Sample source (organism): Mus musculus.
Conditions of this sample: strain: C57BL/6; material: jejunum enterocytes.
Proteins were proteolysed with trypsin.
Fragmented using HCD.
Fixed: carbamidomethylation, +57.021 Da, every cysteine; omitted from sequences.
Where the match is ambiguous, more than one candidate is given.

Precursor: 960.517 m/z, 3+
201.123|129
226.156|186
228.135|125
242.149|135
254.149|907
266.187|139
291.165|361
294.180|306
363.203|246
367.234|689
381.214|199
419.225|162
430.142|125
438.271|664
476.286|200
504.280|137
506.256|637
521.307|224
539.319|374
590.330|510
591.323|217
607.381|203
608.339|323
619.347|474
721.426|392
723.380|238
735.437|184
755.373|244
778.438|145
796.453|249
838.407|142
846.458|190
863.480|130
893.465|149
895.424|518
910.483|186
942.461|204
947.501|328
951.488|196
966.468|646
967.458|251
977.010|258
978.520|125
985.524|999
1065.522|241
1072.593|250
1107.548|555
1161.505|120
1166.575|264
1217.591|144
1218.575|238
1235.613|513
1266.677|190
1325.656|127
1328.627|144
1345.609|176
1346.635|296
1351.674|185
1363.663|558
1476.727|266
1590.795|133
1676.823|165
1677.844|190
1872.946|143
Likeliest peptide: [Delta:H(2)C(2)]-VQLATSIGNPPVSLLQQCTNILSQGSK [90%]
Monoisotopic mass: 2878.5222 Da
Neutral mass: 2878.529 Da
Residues whose order the peaks leave open: V1-Q2, S6-G8, P10-L14, N20-I21, G25-K27
Marked peaks: 291.165 y3+; 419.225 y4+; 506.256 y5+; 619.347 y6+; 846.458 y8+; 947.501 y9+; 1107.548 y10+; 1235.613 y11+; 1363.663 y12+; 1476.727 y13+; 985.524 y18++; 254.149 b2+; 367.234 b3+; 438.271 b4+; 539.319 b5+; 796.453 b8+; 910.483 b9+; 1217.591 y11-H2O+; 1218.575 y11-NH3+; 1346.635 y12-NH3+; 977.010 y18-NH3++; 521.307 b5-H2O+; 608.339 b6-H2O+; 721.426 b7-H2O+; 778.438 b8-H2O+; 893.465 b9-NH3+; 226.156 a2+; 201.123 int SI; 228.135 int NI; 242.149 int QL; 294.180 int PPV; 381.214 int PPVS; 607.381 int PPVSLL